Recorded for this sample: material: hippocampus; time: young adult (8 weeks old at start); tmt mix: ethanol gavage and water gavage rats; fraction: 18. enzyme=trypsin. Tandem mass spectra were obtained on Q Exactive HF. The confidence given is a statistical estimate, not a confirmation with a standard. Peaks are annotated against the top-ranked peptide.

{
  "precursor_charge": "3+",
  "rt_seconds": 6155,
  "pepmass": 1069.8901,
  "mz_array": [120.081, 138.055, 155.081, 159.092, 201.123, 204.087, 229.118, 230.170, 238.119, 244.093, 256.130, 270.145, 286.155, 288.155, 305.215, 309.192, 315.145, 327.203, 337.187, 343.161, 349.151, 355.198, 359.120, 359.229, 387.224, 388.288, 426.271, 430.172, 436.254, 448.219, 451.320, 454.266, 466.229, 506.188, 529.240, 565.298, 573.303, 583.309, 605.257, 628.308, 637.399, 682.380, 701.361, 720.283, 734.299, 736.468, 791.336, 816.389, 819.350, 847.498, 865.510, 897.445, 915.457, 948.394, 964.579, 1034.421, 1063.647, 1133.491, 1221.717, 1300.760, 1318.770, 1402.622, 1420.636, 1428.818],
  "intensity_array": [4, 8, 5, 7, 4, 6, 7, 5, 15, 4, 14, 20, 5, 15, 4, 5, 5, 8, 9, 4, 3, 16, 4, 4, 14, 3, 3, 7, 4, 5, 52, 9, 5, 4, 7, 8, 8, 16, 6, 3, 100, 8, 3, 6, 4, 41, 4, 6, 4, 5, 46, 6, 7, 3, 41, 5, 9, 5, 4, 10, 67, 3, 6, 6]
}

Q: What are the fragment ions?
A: 451.32 -> y_1 +K[TMTpro]; 637.40 -> y_2 +W; 736.47 -> y_3 +V; 865.51 -> y_4 +E; 964.58 -> y_5 +V; 1063.65 -> y_6 +V; 1221.72 -> y_8 +GT; 1318.77 -> y_9 +P; 288.16 -> b_3 +SSI; 387.22 -> b_4 +V; 573.30 -> b_5 +W; 701.36 -> b_6 +Q; 816.39 -> b_7 +D; 915.46 -> b_8 +V; 1420.64 -> b_12; 847.50 -> y_4-H2O; 1300.76 -> y_9-H2O; 1428.82 -> y_10-H2O; 270.15 -> b_3-H2O; 897.45 -> b_8-H2O; 1402.62 -> b_12-H2O; 359.23 -> a_4; 155.08 -> internal PG; 201.12 -> internal SI; 229.12 -> internal VE; 238.12 -> internal PGT-H2O; 244.09 -> internal QD; 256.13 -> internal PGT; 286.16 -> internal VW; 315.15 -> internal WQ; 343.16 -> internal QDV; 355.20 -> internal PGTV; 359.12 -> internal DDQ; 430.17 -> internal WQD; 454.27 -> internal PGTVV; 506.19 -> internal FDDQ; 529.24 -> internal VWQD; 583.31 -> internal PGTVVE; 120.08 -> imm. F; 159.09 -> imm. W; 305.22 -> cleaved tag

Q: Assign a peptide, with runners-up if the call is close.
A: SSIVWQDVFDDQVELQPGTVVEVWK[TMTpro]
Confidence: confident

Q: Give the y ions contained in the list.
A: y1, y2, y3, y4, y5, y6, y8 and y9.